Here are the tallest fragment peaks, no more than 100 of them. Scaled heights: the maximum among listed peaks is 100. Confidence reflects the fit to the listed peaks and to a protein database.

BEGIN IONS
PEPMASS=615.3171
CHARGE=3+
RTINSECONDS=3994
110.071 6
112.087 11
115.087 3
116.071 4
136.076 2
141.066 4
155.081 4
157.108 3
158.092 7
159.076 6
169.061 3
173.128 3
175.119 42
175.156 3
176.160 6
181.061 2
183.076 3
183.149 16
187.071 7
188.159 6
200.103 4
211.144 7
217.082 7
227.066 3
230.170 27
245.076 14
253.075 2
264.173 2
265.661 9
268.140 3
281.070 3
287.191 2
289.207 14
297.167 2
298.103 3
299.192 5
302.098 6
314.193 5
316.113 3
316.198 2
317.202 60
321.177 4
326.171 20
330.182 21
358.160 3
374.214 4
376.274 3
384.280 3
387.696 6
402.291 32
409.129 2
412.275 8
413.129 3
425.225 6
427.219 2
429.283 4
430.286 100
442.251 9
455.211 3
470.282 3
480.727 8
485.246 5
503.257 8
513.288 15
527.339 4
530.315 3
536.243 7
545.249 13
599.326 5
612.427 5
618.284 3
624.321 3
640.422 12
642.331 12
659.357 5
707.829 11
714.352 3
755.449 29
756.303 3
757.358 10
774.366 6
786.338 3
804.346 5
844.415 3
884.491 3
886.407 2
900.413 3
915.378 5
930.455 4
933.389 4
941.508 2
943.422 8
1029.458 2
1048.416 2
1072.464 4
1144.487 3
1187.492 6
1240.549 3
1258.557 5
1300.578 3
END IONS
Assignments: 112.087 (R-NH3 immonium) | 157.108 (y1-H2O) | 158.092 (y1-NH3) | 159.076 (internal-EG-CO) | 169.061 (internal-EG-H2O) | 175.119 (y1) | 183.149 (internal-IP-CO) | 187.071 (internal-EG) | 200.103 (internal-AQ) | 211.144 (internal-IP) | 217.082 (internal-DE-CO) | 227.066 (internal-DE-H2O) | 230.170 (whole tag) | 245.076 (internal-DE) | 265.661 (y4^2+) | 289.207 (a1) | 298.103 (internal-EGE-H2O) | 302.098 (internal-DEG) | 314.193 (y2-NH3) | 316.113 (internal-EGE) | 317.202 (b1) | 321.177 (y5-H2O^2+) | 326.171 (internal-PLD) | 330.182 (y5^2+) | 358.160 (internal-LDE) | 387.696 (y6^2+) | 402.291 (a2) | 412.275 (b2-H2O) | 430.286 (b2) | 442.251 (y3-NH3) | 455.211 (internal-PLDE) | 480.727 (y8^2+) | 485.246 (internal-EAQR) | 513.288 (y4-NH3) | 527.339 (b3) | 530.315 (y4) | 536.243 (y9-H2O^2+) | 545.249 (y9^2+) | 612.427 (a4) | 640.422 (b4) | 642.331 (y5-NH3) | 659.357 (y5) | 707.829 (y12^2+) | 755.449 (b5) | 757.358 (y6-NH3) | 884.491 (b6) | 886.407 (y7-NH3) | 941.508 (b7) | 943.422 (y8-NH3) | 1072.464 (y9-NH3) | 1187.492 (y10-NH3) | 1300.578 (y11-NH3)
Proposed sequence: [+229.1629]-SIPLDEGEDEAQRR
Probability correct: 99%
Molecular formula: C73[13C]4H127N22[15N]O29
Monoisotopic mass: 1842.9275 Da
Intensity explained: 78%
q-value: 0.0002
Measured neutral mass: 1842.929 Da
Order taken from the database: A11-R13

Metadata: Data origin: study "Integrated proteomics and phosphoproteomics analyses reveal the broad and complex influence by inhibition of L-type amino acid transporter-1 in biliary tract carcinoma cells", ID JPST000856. Organism: Homo sapiens. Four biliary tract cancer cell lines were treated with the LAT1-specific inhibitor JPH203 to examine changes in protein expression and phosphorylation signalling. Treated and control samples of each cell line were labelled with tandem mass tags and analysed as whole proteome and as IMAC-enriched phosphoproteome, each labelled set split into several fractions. Conditions of this sample: strain: KKU-100; material: biliary tract cancer cells; extract: whole proteome. The digest was prepared with trypsin. The experiment used Q Exactive as its mass spectrometer.